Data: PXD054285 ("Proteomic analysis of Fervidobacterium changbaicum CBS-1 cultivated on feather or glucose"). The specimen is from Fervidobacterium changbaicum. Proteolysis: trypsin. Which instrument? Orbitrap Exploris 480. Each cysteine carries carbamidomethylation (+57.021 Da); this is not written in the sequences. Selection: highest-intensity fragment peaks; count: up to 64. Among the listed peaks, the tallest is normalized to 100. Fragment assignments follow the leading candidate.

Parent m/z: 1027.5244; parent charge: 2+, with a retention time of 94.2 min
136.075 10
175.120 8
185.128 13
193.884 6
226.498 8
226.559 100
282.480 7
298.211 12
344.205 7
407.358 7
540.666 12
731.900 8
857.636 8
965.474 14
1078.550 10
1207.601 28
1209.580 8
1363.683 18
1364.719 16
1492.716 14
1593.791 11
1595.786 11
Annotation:
m/z 175.120: y1 +R
m/z 965.474: y8
m/z 1078.550: y9 +L
m/z 1207.601: y10 +E
m/z 1363.683: y12 +GV
m/z 1492.716: y13 +E
m/z 1593.791: y14 +T
m/z 185.128: b2 +AL
m/z 298.211: b3 +L
m/z 136.075: Y immonium
Suggested sequence: ALLYTEGVELDFTQDAIR - almost certain, 99%
Modifications: none
Calculated monoisotopic mass: 2053.0368 Da
Explained intensity: 41%
Bond coverage: 9 of 17
Measured neutral mass: 2053.034 Da